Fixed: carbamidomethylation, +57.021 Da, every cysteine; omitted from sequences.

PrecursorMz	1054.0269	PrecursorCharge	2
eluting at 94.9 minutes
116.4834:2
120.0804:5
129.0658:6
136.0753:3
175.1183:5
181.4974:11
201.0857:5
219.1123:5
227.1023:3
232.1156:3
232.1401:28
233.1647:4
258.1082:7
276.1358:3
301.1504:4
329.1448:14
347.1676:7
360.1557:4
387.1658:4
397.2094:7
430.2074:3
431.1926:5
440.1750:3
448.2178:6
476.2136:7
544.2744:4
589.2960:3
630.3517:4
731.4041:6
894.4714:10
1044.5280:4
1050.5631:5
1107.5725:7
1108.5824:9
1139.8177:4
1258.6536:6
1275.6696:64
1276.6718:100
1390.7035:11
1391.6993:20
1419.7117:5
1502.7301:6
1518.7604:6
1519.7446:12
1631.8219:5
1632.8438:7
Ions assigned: 175.1183 [y1 +R]; 232.1401 [y2 +G]; 347.1676 [y3 +D]; 630.3517 [y6 +GLI]; 731.4041 [y7 +T]; 894.4714 [y8 +Y]; 1050.5631 [y10 +GV]; 1107.5725 [y11 +G]; 1275.6696 [y13 +PA]; 1390.7035 [y14 +D]; 1518.7604 [y15 +Q]; 1631.8219 [y16 +L]; 129.0658 [b2 +GA]; 258.1082 [b3 +E]; 329.1448 [b4 +A]; 476.2136 [b5 +F]; 589.2960 [b6 +L]; 1258.6536 [y13-NH3]; 301.1504 [a4]; 448.2178 [a5]; 201.0857 [internal AE]; 219.1123 [internal AF]; 120.0804 [imm. F]; 136.0753 [imm. Y]; 1108.5824 [y11 iso1]
Candidate sequences: {"GAEAFLQDPAGGVYTGLIDGR": "99%"}
Mods: none
Theoretical neutral mass: 2106.0382 Da
Mass error: +0.5 ppm
Explained intensity: 52%
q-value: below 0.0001
Protein match: Strictosidine synthase subfamily protein (TGME49_289580, S8F003)
Location: 69-89
Taxon: Toxoplasma gondii

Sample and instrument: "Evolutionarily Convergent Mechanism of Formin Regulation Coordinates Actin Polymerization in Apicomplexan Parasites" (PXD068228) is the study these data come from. Species sampled: Toxoplasma gondii ME49. The study asks how formin 1 (FRM1) in Toxoplasma gondii is positioned at the parasite apex and regulated during the switch from intracellular replication to motility. Proteins bound to beads, likely co-purifying with FRM1, were identified by mass spectrometry; this revealed a complex with a protein methyltransferase. Recorded for this sample: strain: ME49; extract: in-gel tryptic digest. Peptides were generated by digestion with trypsin. Spectra were acquired on Orbitrap Eclipse.